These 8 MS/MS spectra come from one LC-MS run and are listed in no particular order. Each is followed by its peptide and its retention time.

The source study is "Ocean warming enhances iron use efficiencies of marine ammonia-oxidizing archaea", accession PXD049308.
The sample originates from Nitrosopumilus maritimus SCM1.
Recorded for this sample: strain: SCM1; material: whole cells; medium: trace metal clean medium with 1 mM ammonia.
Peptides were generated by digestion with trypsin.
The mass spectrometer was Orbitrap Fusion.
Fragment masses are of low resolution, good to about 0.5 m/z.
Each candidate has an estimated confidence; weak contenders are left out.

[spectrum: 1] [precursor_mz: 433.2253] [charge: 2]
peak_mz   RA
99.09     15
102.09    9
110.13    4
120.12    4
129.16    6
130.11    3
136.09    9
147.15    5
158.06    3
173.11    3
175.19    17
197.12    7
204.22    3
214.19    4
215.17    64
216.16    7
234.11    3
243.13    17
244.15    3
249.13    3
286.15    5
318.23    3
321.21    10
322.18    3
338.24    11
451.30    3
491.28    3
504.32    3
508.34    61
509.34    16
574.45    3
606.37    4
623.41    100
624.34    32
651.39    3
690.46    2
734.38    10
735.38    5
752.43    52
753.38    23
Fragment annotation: 623.41 is y5 | 215.17 is a2 | 508.34 is y4 | 752.43 is y6 | 624.34 is y5 M+1 | 753.38 is y6 M+1 | 175.19 is y1 | 243.13 is b2 | 509.34 is y4 M+1 | 338.24 is y2 | 321.21 is y2-NH3 | 734.38 is y6-H2O | 136.09 is imm. Y | 606.37 is y5-NH3 | 451.30 is y3 | 158.06 is y1-NH3 | 491.28 is y4-NH3
Leading candidate: LEDGLYR
Estimated confidence: 0.99
RT: 11.9 min

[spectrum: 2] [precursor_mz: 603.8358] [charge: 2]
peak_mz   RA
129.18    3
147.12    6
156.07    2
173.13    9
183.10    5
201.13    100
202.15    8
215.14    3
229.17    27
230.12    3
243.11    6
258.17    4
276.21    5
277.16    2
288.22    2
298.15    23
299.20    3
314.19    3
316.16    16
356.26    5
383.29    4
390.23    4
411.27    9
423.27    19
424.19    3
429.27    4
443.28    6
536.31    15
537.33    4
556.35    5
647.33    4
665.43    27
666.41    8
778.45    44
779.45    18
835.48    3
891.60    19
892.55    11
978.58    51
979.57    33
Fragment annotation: 201.13 is a2 | 978.58 is y8 | 778.45 is y6 | 979.57 is y8 M+1 | 665.43 is y5 | 229.17 is b2 | 298.15 is b3-H2O | 423.27 is y3 | 891.60 is y7 | 779.45 is y6 M+1 | 316.16 is b3 | 536.31 is y4 | 892.55 is y7 M+1 | 411.27 is b4-H2O | 666.41 is y5 M+1 | 147.12 is y1 | 276.21 is y2 | 429.27 is b4 | 537.33 is y4 M+1 | 258.17 is y2-H2O | 647.33 is y5-H2O | 129.18 is y1-H2O | 424.19 is y3 M+1 | 288.22 is a3
Leading candidate: DLSLIEIFEK
Estimated confidence: 0.99
RT: 51.7 min

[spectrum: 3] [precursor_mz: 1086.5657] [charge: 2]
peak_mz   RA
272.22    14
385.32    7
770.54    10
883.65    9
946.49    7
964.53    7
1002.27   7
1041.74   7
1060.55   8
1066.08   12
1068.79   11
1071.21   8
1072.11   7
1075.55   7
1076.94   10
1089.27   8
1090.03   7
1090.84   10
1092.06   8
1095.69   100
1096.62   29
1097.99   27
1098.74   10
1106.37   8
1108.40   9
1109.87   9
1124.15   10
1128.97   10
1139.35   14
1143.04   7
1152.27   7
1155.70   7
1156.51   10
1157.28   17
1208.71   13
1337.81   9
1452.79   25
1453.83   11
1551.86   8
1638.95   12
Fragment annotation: 1095.69 is y10 | 1096.62 is y10 M+1 | 1452.79 is y13 | 272.22 is y2 | 1208.71 is y11 | 1638.95 is y15 | 1453.83 is y13 M+1 | 770.54 is y7 | 883.65 is y8 | 1337.81 is y12 | 1551.86 is y14 | 1060.55 is b10-NH3 | 946.49 is b9-H2O | 385.32 is y3 | 964.53 is b9
Leading candidate: VTEGFSVDEIPDIASNIIPR
Estimated confidence: 0.99
RT: 52.8 min

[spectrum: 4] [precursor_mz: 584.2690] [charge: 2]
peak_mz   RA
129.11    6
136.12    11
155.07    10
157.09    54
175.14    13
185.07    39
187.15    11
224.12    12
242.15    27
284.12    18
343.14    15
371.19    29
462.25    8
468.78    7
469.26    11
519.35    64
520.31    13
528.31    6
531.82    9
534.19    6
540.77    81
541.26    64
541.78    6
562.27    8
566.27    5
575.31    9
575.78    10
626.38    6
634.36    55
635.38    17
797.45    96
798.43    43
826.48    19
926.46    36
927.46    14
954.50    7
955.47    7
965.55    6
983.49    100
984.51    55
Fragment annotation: 983.49 is y9 | 797.45 is y7 | 540.77 is y10^2 | 519.35 is y5 | 634.36 is y6 | 984.51 is y9 M+1 | 157.09 is a2 | 798.43 is y7 M+1 | 185.07 is b2 | 926.46 is y8 | 371.19 is b4 | 242.15 is b3 | 635.38 is y6 M+1 | 343.14 is a4 | 927.46 is y8 M+1 | 175.14 is y1 | 520.31 is y5 M+1 | 224.12 is b3-H2O | 136.12 is imm. Y | 531.82 is y10-H2O^2 | 575.31 is parent-H2O^2 | 462.25 is y4 | 534.19 is b5
Leading candidate: SPGEYDGSTVR
Estimated confidence: 0.99
RT: 6.4 min

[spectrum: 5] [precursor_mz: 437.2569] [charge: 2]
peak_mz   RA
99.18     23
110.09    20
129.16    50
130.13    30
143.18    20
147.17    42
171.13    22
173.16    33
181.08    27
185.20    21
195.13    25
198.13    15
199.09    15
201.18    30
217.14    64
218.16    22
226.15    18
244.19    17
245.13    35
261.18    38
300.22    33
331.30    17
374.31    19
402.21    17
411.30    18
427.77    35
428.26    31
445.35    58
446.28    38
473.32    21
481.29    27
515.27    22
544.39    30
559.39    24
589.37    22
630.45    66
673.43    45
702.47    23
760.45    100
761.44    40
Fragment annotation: 760.45 is y7 | 129.16 is y1-H2O | 673.43 is y6 | 147.17 is y1 | 761.44 is y7 M+1 | 173.16 is a2 | 428.26 is parent-H2O^2 | 201.18 is b2 | 515.27 is b5 | 473.32 is y4 | 244.19 is a3
Leading candidate: ISAENIVK
Estimated confidence: 0.99
RT: 13.0 min

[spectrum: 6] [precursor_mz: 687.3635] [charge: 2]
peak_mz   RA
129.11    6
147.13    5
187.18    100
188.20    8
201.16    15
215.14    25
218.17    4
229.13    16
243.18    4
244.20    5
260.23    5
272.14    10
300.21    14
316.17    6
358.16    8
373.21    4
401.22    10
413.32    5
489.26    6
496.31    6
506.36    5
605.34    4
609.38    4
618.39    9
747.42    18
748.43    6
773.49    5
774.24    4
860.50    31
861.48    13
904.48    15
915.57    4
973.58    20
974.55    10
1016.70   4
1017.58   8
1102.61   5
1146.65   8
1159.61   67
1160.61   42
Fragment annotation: 187.18 is a2 | 1159.61 is y10 | 1160.61 is y10 M+1 | 860.50 is y7 | 215.14 is b2 | 973.58 is y8 | 747.42 is y6 | 861.48 is y7 M+1 | 401.22 is b4 | 974.55 is y8 M+1 | 272.14 is b3 | 618.39 is y5 | 358.16 is y3-NH3 | 748.43 is y6 M+1 | 489.26 is y4 | 129.11 is y1-H2O | 496.31 is b5-H2O | 147.13 is y1 | 1102.61 is y9 | 260.23 is y2 | 244.20 is a3 | 373.21 is a4 | 243.18 is y2-NH3 | 609.38 is b6-H2O
Leading candidate: TIGEILEENDLK
Estimated confidence: 0.99
RT: 30.2 min

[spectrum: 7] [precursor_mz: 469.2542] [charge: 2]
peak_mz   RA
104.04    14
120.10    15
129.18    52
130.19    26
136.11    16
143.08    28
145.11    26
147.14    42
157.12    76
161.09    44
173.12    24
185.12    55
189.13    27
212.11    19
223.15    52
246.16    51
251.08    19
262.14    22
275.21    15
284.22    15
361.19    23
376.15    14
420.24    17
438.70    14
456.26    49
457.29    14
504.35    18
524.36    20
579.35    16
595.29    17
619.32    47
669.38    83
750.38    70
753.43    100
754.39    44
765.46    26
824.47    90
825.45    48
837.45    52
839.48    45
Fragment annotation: 753.43 is y7 | 824.47 is y8 | 157.12 is a2 | 185.12 is b2 | 129.18 is y1-H2O | 246.16 is y2 | 825.45 is y8 M+1 | 754.39 is y7 M+1 | 147.14 is y1 | 361.19 is y3 | 524.36 is y4 | 595.29 is y5 | 136.11 is imm. Y
Leading candidate: IAGTAYDVK
Estimated confidence: 0.99
RT: 8.8 min

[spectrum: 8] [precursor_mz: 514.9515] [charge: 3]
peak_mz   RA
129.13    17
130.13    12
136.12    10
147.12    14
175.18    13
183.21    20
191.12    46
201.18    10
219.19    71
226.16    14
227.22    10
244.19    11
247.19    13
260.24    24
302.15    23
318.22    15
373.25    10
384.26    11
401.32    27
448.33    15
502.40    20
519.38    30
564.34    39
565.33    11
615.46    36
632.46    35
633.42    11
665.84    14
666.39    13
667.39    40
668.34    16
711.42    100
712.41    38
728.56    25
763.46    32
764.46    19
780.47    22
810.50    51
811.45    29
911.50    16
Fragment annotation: 667.39 is b6 | 632.46 is y6 | 763.46 is y7 | 519.38 is y5 | 260.24 is y2 | 780.47 is b7 | 502.40 is y5-NH3 | 764.46 is y7 M+1 | 129.13 is y1-H2O | 911.50 is b8 | 668.34 is b6 M+1 | 448.33 is y4 | 226.16 is b2 | 147.12 is y1 | 633.42 is y6 M+1 | 373.25 is y3-H2O
Leading candidate: KPTPQDIMLAGMIK
Estimated confidence: 0.99
RT: 32.2 min